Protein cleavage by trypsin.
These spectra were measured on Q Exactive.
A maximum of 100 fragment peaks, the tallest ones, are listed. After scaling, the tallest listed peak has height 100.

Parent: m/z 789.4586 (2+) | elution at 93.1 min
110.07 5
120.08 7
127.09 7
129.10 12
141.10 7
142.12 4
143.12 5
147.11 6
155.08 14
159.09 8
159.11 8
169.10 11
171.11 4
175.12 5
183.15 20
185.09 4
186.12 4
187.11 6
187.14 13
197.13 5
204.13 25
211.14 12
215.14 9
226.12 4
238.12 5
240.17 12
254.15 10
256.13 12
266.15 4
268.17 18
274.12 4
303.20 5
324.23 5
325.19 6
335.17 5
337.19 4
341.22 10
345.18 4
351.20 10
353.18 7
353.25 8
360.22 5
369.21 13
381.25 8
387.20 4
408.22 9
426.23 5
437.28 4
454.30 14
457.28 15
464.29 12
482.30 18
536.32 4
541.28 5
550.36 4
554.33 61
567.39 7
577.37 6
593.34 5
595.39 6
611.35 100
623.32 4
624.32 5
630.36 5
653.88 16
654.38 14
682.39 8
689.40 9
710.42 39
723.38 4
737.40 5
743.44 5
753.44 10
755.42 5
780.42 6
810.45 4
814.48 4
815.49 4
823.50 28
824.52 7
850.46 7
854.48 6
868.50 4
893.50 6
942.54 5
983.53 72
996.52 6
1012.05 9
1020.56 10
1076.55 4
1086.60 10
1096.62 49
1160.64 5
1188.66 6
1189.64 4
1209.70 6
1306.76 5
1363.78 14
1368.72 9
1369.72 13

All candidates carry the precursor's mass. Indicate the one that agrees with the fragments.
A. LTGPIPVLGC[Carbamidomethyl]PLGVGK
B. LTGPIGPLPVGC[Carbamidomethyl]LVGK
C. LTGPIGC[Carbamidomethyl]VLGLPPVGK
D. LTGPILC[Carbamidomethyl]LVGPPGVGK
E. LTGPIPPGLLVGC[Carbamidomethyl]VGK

D. b and y ions matched to peaks: 13 for A, 13 for B, 12 for C, 21 for D and 12 for E.

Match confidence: 0.99
Assigned peaks: 127.09 (GP-CO internal), 129.10 (y1-H2O), 147.11 (y1), 155.08 (GP internal), 183.15 (PI-CO internal), 186.12 (y2-H2O), 187.11 (y2-NH3), 187.14 (a2), 197.13 (b2-H2O), 204.13 (y2), 211.14 (PI internal), 215.14 (b2), 238.12 (TGP-H2O internal), 254.15 (b3-H2O), 256.13 (TGP internal), 268.17 (GPI internal), 303.20 (y3), 324.23 (PIL internal), 341.22 (a4), 351.20 (b4-H2O), 360.22 (y4), 369.21 (b4), 381.25 (GPIL internal), 387.20 (ILC[Carbamidomethyl] internal), 408.22 (PPGVG internal), 454.30 (a5), 457.28 (y5), 464.29 (b5-H2O), 482.30 (b5), 554.33 (y6), 577.37 (b6-H2O), 611.35 (y7), 653.88 (y13(2+)), 682.39 (y14(2+)), 710.42 (y8), 737.40 (b7-H2O), 755.42 (b7), 823.50 (y9), 868.50 (b8), 983.53 (y10), 1096.62 (y11), 1209.70 (y12), 1306.76 (y13), 1363.78 (y14)